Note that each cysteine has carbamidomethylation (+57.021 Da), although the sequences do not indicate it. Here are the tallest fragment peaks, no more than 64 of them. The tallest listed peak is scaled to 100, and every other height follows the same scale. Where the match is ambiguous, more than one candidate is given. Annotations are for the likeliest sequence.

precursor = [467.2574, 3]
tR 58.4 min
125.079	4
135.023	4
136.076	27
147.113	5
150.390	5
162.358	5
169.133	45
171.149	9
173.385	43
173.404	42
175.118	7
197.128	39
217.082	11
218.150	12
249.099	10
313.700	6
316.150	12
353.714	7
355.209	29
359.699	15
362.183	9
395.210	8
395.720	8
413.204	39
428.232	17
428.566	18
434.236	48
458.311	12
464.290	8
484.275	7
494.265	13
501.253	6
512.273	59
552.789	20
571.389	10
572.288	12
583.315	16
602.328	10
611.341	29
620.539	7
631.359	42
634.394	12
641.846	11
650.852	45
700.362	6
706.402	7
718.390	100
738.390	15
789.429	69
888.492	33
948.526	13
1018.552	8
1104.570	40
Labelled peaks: 136.08: immonium Y, 147.11: y1+, 169.13: a2+, 197.13: b2+, 217.08: SE internal, 218.15: y2+, 316.15: VSE internal, 355.21: y3+, 359.70: y6++, 413.20: PVSE internal, 434.24: y12+++, 484.28: a5+, 494.27: b5-H2O+, 512.27: b5+, 552.79: y10++, 602.33: y11++, 611.34: b6+, 631.36: y5+, 641.85: y12-H2O++, 650.85: y12++, 718.39: y6+, 789.43: y7+, 888.49: y8+, 1104.57: y10+
Rank 1: VPVSEVASYLHAK [0.99]
Mods: none
Chemical formula: C64H102N16O19
Monoisotopic mass: 1398.7507 Da
Error: -0.2 ppm
Share of listed intensity explained: 69%
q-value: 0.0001
From protein: Glycine--tRNA ligase (glyQS, A0A0D8FUN0)
Location: 419-431
Protein's organism: Ferrimicrobium acidiphilum
Precursor neutral mass: 1398.750 Da
Order not fixed by the main ion series: S4-E5, Y9-L10

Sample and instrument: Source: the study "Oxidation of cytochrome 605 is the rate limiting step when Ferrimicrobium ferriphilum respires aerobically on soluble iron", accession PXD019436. Source organism: Ferrimicrobium acidiphilum DSM 19497. Experimental condition: run type: fraction series; strain: DSM 19497; material: cells; fraction: basic reverse phase fraction 12. Proteolytic enzyme: trypsin. Instrument and fragmentation method: Orbitrap Fusion, HCD.